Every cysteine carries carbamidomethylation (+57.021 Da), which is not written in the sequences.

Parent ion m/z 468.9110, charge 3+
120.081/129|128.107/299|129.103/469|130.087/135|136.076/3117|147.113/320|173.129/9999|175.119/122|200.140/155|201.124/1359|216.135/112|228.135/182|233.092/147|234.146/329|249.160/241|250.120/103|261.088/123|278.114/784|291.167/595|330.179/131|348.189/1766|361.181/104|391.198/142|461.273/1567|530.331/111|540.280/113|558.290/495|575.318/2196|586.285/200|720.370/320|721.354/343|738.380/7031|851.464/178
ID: LCETNIKELER
Reliability: 0.60
Not ruled out: none close
Marked peaks:
y1+	175.119

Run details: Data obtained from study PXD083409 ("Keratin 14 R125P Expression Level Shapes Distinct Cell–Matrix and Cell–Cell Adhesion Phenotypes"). The material is from Homo sapiens. Experimental condition: material: integrin adhesion complexes from keratinocytes; time: 72 h culture; extract: DTBP-crosslinked integrin adhesion complex isolation, in-gel trypsin digestion. Digestion of the proteins employed trypsin. MS used: Q Exactive HF.